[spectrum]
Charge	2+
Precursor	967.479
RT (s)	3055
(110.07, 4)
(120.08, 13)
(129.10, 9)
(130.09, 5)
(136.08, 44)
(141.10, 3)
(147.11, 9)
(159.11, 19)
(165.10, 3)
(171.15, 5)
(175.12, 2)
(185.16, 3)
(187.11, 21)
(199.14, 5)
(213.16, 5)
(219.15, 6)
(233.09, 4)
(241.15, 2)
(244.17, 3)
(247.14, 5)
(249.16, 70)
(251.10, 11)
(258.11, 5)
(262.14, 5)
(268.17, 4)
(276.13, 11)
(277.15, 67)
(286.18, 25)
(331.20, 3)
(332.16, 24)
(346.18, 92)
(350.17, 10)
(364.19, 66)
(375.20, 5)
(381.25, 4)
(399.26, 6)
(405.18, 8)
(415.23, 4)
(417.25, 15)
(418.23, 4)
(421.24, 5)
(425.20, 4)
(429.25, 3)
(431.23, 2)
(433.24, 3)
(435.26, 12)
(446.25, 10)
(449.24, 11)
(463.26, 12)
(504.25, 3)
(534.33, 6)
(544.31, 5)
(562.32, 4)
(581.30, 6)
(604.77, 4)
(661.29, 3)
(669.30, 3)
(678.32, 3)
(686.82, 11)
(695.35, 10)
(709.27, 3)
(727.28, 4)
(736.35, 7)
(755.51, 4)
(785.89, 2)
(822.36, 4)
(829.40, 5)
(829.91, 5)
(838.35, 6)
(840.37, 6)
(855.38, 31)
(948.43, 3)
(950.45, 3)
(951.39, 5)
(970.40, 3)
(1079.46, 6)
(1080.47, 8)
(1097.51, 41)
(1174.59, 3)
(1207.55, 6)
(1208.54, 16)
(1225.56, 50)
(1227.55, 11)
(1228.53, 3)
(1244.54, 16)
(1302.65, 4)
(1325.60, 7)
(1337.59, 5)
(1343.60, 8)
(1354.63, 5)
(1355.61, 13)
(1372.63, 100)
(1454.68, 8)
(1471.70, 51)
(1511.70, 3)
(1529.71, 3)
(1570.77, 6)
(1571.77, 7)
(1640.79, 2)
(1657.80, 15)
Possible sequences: {"LYSVVFQEIC[+57.0215]NRYDK": "high, 99%"}
Modifications: carbamidomethylation on C10 | Formula: C87H132N22O26S | Matched intensity: 85% | Bond coverage: 12 of 14 | Species: Homo sapiens
Matched peaks: y10+ = 1372.63, b3-H2O+ = 346.18, a2+ = 249.16, b2+ = 277.15, b3+ = 364.19, y11+ = 1471.70, y9+ = 1225.56, immonium Y = 136.08, y8+ = 1097.51, y6+ = 855.38, int SVV = 286.18, int YSV-H2O = 332.16, int SV = 187.11, int SV-CO = 159.11, y9-NH3+ = 1208.54, y13+ = 1657.80, y10-NH3+ = 1355.61, immonium F = 120.08, b4+ = 463.26, a4+ = 435.26, int YS = 251.10, int FQ = 276.13, y10++ = 686.82, int YSVV = 449.24, y5+ = 695.35, int YSV = 350.17, y1-H2O+ = 129.10, y1+ = 147.11, y11-NH3+ = 1454.68, int FQE = 405.18, y8-NH3+ = 1080.47, y11++ = 736.35, y12+ isotope = 1571.77, y6-NH3+ = 838.35, y4+ = 581.30, y12+ = 1570.77, int VF-CO = 219.15, y9-H2O+ = 1207.55, a5+ = 534.33, y13++ isotope = 829.91, int VF = 247.14, y2+ = 262.14, y10-H2O+ = 1354.63, y1-NH3+ = 130.09, int VFQ = 375.20, y13++ = 829.40, int VV = 199.14, int VV-CO = 171.15, b5-H2O+ = 544.31, int QE = 258.11, int YS-H2O = 233.09, int SVV-H2O = 268.17, y9-NH3++ = 604.77, b5+ = 562.32, y3+ = 425.20, int VFQE = 504.25, int SVVF = 433.24, y5-NH3+ = 678.32, y7-H2O+ = 950.45, y12++ = 785.89, y13-NH3+ = 1640.79

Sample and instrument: Sample from Homo sapiens. The sample: clinical group: histologically normal; time: fetal; material: testis; extract: SDS-PAGE gel protein fractionation; method: gel fractionation, LTQ Orbitrap Velos; fraction: 20. Protease used: trypsin. Fragmentation by HCD.